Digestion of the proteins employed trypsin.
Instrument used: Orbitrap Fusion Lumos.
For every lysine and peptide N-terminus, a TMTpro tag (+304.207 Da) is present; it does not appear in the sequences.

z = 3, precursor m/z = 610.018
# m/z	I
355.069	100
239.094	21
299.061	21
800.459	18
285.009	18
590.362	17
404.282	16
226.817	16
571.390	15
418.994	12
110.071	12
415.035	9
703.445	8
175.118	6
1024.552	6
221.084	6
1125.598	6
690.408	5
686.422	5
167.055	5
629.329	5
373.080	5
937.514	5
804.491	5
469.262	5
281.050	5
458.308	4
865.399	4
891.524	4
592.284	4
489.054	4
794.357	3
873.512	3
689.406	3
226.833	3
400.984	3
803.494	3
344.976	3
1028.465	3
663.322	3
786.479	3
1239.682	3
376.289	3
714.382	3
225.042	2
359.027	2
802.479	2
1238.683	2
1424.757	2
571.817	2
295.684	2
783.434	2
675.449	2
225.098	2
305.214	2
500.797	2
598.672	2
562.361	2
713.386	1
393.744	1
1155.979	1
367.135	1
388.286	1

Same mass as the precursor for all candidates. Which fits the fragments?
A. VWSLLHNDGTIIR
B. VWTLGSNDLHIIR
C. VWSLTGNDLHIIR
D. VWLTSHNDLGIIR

(D)

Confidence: 0.99
Peak assignments: 175.12 (y1), 458.31 (y4), 571.39 (y5), 686.42 (y6), 800.46 (y7), 937.51 (y8), 469.26 (y8²⁺), 1024.55 (y9), 1125.60 (y10), 1238.68 (y11), 1424.76 (y12), 404.28 (b1), 590.36 (b2), 703.45 (b3), 804.49 (b4), 891.52 (b5), 571.82 (b7²⁺), 629.33 (b8²⁺), 714.38 (b10²⁺), 783.43 (y7-NH3), 786.48 (b4-H2O), 873.51 (b5-H2O), 376.29 (a1), 562.36 (a2), 675.45 (a3), 367.14 (internal-HND), 110.07 (imm H), 305.21 (cleaved tag), 1239.68 (y11 iso1)
Looks chimeric with: LGSQIYAMAGMQTR (3+, m/z 610.99): 592.28 (y5), 663.32 (y6), 690.41 (b4), 803.49 (b5), 865.40 (y8), 1028.47 (y9)